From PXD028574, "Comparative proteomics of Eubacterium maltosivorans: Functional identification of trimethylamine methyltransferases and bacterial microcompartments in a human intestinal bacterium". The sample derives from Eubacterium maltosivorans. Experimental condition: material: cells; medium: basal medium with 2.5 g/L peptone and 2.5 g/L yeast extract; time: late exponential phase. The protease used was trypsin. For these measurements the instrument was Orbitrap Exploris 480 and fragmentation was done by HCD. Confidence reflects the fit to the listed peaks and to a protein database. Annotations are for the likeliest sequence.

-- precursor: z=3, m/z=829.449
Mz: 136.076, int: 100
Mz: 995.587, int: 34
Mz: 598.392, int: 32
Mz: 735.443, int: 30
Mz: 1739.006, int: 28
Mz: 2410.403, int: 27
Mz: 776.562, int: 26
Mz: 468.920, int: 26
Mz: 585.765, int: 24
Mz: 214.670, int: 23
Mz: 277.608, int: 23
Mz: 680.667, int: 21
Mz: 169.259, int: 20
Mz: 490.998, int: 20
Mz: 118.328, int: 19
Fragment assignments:
y5: 598.39
y6: 735.44
y8: 995.59
Imm-Y: 136.08
Match: TGYSTNAEVLDQLVLFHPIIQK (60%)